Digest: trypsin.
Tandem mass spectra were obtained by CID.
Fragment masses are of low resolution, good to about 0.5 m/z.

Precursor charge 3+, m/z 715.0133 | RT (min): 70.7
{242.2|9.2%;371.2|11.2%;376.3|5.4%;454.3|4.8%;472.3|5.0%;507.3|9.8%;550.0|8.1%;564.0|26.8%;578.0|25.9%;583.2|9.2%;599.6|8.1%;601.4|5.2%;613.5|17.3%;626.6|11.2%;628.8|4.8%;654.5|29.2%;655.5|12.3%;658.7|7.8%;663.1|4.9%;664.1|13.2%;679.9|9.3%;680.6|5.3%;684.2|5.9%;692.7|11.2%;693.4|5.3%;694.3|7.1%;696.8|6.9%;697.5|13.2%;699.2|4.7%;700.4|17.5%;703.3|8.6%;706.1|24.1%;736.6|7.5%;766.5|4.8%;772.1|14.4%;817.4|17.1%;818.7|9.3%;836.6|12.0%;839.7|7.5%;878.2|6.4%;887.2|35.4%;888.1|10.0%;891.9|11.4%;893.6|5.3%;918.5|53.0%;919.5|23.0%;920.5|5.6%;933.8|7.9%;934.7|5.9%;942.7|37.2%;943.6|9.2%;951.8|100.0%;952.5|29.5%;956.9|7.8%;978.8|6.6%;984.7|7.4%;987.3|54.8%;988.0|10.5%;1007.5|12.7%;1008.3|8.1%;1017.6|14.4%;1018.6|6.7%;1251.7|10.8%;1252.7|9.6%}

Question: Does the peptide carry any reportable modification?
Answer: Yes, record carbamidomethylation on the N-terminus.

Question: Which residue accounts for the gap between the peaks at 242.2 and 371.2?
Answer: The residue matching the gap of 129.0 is glutamate (E), residue mass 129.0.

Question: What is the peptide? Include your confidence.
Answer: [Carbamidomethyl]-IAETEKYPHVTYFMSGGR (fairly high)

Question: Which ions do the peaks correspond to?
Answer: b2 242.2 | b3 371.2 | y4 376.3 | b4-H2O 454.3 | b4 472.3 | y5 507.3 | b9++ 564.0 | y10++ 578.0 | b5 601.4 | b10++ 613.5 | y11++ 626.6 | y6 654.5 | y6 isotope 655.5 | b11++ 664.1 | b12-H2O++ 736.6 | y13++ 772.1 | y7 817.4 | y14++ 836.6 | y15++ 887.2 | y8 918.5 | y8 isotope 919.5 | y16-H2O++ 942.7 | y16++ 951.8 | y17++ 987.3 | y9 1017.6 | y9 isotope 1018.6 | y11 1251.7 | y11 isotope 1252.7

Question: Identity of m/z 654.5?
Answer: m/z 654.5 is assigned as y6, that is, the last 6 residues (FMSGGR), charge 1+.

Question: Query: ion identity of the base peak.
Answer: Ion y16++ is the peak at m/z 951.8: the last 16 residues (ETEKYPHVTYFMSGGR), charge 2+.

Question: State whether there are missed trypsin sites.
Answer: 1 missed: after K6.

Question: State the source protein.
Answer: 2,3-bisphosphoglycerate-independent phosphoglycerate mutase (gpmI, P64269), residues 325 to 342.